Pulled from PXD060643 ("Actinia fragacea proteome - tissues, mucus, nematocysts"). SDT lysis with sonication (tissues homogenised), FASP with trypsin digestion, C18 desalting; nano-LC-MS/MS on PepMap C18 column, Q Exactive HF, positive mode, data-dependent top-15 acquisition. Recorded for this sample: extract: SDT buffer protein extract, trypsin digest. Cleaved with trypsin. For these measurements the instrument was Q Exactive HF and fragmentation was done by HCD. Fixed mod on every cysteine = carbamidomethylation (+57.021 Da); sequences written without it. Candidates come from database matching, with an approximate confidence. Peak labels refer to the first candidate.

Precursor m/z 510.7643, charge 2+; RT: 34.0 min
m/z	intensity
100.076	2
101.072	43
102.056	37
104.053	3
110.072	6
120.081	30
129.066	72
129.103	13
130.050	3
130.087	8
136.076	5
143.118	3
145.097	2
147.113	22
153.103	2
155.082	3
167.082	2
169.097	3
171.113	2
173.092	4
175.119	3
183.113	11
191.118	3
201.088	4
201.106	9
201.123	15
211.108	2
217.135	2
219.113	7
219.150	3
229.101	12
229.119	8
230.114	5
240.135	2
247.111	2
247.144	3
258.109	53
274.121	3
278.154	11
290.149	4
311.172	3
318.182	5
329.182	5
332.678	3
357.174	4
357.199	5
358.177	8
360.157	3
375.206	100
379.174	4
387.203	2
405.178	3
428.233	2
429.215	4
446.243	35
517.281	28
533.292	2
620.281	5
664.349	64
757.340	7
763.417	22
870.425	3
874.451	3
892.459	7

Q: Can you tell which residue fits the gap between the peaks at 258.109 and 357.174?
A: The gap is 99.065, which matches valine (V), residue mass 99.068.

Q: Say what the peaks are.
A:
y3: 375.206
b2: 129.066
y6: 664.349
b3: 258.109
a2: 101.072
Imm-E: 102.056
y4: 446.243
Imm-F: 120.081
y5: 517.281
y1: 147.113
y7: 763.417
EV-CO internal: 201.123
y1-H2O: 129.103
PM internal: 229.101
y2: 278.154
PM-CO internal: 201.106
EV internal: 229.119
y3-NH3: 358.177
y1-NH3: 130.087
y8: 892.459
FA internal: 219.113
VFA internal: 318.182
y3-H2O: 357.199
a3: 230.114
a4: 329.182
b4: 357.174
y4-NH3: 429.215
AE internal: 201.088
FAA internal: 290.149
AE-CO internal: 173.092
y6++: 332.678
Imm-M: 104.053
VF-CO internal: 219.150
y8-H2O: 874.451
AP internal: 169.097
FA-CO internal: 191.118
VF internal: 247.144
EV-H2O internal: 211.108
y4-H2O: 428.233
AAP internal: 240.135
FAAP internal: 387.203

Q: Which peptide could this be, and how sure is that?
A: GAEVFAAPMK
P(correct): 99%